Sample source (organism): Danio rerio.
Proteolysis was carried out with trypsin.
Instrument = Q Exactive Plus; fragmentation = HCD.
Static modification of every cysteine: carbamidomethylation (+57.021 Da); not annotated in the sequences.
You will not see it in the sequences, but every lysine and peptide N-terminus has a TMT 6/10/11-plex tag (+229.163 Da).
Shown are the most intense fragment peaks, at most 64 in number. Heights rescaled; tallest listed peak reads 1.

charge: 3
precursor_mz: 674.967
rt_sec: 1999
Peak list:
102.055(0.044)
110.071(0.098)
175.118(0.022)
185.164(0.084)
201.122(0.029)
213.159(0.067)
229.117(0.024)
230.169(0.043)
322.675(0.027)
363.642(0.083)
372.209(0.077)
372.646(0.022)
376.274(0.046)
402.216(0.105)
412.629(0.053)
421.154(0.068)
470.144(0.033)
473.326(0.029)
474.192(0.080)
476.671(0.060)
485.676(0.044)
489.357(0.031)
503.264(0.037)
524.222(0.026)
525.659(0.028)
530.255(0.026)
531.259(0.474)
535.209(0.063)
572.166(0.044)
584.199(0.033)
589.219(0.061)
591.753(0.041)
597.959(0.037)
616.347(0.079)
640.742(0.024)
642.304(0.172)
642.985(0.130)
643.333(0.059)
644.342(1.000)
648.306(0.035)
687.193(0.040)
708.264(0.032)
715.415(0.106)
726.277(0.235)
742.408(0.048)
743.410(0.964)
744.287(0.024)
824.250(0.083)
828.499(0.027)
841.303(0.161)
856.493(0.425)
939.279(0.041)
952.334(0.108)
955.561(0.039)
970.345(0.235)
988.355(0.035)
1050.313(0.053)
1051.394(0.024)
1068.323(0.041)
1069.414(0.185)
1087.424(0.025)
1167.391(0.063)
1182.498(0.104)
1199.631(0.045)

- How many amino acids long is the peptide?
  Its length is 15 residues.

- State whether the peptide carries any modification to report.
  Yep: phosphorylation on S14.

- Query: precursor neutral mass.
  It comes to 2021.879 Da, via (m/z − 1.00728) × 3.

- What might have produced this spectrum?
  {"GDELVLVEDHDRDS[+79.9663]D": "almost certain"}

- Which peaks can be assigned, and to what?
  102.06 → Imm-E
110.07 → Imm-H
185.16 → internal LV-CO
201.12 → internal VE-CO
213.16 → internal LV
229.12 → internal VE
230.17 → intact tag
363.64 → y6-H3PO4 2+
402.22 → b2
412.63 → y6 2+
421.15 → y7-H3PO4 2+
470.14 → y7 2+
474.19 → y4-H3PO4
485.68 → y8-H3PO4 2+
503.26 → a3
524.22 → internal DHDR
525.66 → y8-H2O 2+
531.26 → b3
535.21 → y9-H3PO4 2+
572.17 → y4
584.20 → y9 2+
589.22 → y5-H3PO4
591.75 → y10-H3PO4 2+
616.35 → a4
640.74 → y10 2+
642.30 → p-H3PO4 3+
644.34 → b4
687.19 → y5
715.42 → a5
726.28 → y6-H3PO4
743.41 → b5
824.25 → y6
828.50 → a6
841.30 → y7-H3PO4
856.49 → b6
939.28 → y7
955.56 → b7
970.35 → y8-H3PO4
1050.31 → y8-H2O
1068.32 → y8
1069.41 → y9-H3PO4
1167.39 → y9
1182.50 → y10-H3PO4
1199.63 → b9

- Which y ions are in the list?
  y4, y5, y6, y7, y8, y9 and y10.

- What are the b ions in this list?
  b2, b3, b4, b5, b6, b7 and b9.

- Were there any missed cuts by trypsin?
  Number missed: 1, directly after R12.

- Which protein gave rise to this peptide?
  Caveolae-associated protein 1b (cavin1b, A6NA21), residues 440 to 454.